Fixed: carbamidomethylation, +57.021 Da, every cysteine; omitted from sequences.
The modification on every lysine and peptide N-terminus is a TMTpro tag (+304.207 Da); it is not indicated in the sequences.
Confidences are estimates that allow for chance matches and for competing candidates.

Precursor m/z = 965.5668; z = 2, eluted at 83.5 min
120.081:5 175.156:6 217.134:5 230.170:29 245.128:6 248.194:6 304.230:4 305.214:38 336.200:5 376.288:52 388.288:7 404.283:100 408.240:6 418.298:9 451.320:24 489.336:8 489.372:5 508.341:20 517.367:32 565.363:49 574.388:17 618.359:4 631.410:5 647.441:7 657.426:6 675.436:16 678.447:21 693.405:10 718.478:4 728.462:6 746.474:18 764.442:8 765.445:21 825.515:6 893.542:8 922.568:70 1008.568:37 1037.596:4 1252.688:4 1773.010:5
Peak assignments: [(451.32, "y1"), (508.34, "y2"), (565.36, "y3"), (678.45, "y4"), (825.52, "y5"), (922.57, "y6"), (1037.60, "y7"), (404.28, "b1"), (517.37, "b2"), (574.39, "b3"), (675.44, "b4"), (746.47, "b5"), (893.54, "b6"), (1008.57, "b7"), (1252.69, "b9"), (657.43, "b4-H2O"), (728.46, "b5-H2O"), (376.29, "a1"), (489.37, "a2"), (647.44, "a4"), (718.48, "a5"), (217.13, "internal-PF-CO"), (245.13, "internal-PF"), (120.08, "immonium F"), (305.21, "cleaved tag")]
Call: VLGTAFDPFLGGK 0.99
Explained intensity: 81%
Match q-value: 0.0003
Protein match: Heat shock protein 105 kDa (Hsph1, Q66HA8)
Protein positions: 222-234
Protein's organism: Rattus norvegicus
Precursor neutral mass: 1929.119 Da
Order not shown by the fragments: none

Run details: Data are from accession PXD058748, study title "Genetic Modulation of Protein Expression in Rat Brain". Source organism: Rattus norvegicus. Sample conditions: material: whole brain. Protease used: trypsin. The fragmentation method was HCD, and the measurements were made on Orbitrap Fusion.